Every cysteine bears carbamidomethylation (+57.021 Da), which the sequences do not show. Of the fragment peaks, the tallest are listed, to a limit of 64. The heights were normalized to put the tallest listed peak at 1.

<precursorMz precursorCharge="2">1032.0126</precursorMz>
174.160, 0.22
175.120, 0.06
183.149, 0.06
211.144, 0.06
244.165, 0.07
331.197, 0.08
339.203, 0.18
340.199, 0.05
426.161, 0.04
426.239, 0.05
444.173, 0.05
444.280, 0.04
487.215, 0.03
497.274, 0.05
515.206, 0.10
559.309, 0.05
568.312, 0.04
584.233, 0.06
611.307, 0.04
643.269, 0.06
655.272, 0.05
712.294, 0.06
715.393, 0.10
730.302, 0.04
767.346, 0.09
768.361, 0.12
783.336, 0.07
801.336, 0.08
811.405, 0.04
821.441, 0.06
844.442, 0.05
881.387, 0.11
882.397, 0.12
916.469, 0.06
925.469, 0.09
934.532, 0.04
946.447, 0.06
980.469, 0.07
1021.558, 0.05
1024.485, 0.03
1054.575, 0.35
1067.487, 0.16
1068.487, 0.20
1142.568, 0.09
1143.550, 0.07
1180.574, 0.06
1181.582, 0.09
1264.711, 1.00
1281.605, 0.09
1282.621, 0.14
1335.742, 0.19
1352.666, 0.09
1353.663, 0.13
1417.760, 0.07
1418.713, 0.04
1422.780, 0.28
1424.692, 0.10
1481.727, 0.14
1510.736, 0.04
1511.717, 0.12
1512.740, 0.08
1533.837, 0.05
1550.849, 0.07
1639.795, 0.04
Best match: DVPLQSAATLSVNPCTAYR, probability 0.90
Mods: only the fixed ones
Formula: C88H143N25O30S
Calculated monoisotopic mass: 2062.0153 Da
Cleavages seen: 9 of 18
Measured neutral mass: 2062.011 Da
Order taken from the database: D1-Q5, S6-A7, P14-Y18
Identified fragments:
y9 iso1 1068.49
y9 1067.49
y12 iso1 1353.66
y7 iso1 882.40
y7 881.39
y12 1352.67
y6 767.35
y11 1281.61
y8 980.47
y1 175.12
y10 1180.57
y17-NH3^2+ 916.47
y14 1510.74

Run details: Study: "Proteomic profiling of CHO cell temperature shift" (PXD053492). Sample from Cricetulus griseus. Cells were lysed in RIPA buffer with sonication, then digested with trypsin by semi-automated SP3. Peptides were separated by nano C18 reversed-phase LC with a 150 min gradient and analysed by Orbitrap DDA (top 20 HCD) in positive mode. Sample conditions: strain: CHO-K1 (monoclonal antibody producing); material: cells; medium: SFM-II; treatment: temperature shift to 31 °C. Proteins were proteolysed with trypsin. Instrument and fragmentation method: Orbitrap Eclipse, HCD.